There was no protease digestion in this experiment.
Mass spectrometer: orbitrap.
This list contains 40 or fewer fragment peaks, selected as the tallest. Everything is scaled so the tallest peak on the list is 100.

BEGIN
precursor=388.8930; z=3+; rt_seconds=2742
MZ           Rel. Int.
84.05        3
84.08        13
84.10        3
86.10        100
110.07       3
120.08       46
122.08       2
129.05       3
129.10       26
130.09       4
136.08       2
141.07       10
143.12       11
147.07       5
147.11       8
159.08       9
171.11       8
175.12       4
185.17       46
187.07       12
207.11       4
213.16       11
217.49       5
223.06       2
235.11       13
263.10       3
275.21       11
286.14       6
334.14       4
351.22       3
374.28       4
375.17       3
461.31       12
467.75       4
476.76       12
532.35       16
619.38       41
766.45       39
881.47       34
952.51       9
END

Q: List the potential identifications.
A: IVADFSASVKK
Reliability: 99%

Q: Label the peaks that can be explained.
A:
immonium K-NH3	84.08
immonium L/I	86.10
immonium F	120.08
y1-H2O	129.10
y1-NH3	130.09
SA-H2O internal	141.07
VA-CO internal	143.12
y1	147.11
SA internal	159.08
VA internal	171.11
a2	185.17
AD internal	187.07
FS-CO internal	207.11
b2	213.16
FS internal	235.11
DF internal	263.10
y2	275.21
VAD internal	286.14
ADF internal	334.14
y3	374.28
y4	461.31
y9-H2O²⁺	467.75
y9²⁺	476.76
y5	532.35
y6	619.38
y7	766.45
y8	881.47
y9	952.51

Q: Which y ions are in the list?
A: y1, y2, y3, y4, y5, y6, y7, y8 and y9.

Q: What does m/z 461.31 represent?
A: That peak, m/z 461.31, is y4: the last 4 residues (SVKK), charge 1+.

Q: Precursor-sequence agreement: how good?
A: The error is +1.8 ppm relative to the theoretical m/z of 388.8923.

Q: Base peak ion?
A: The ion immonium L/I accounts for m/z 86.10: the immonium ion of leucine or isoleucine.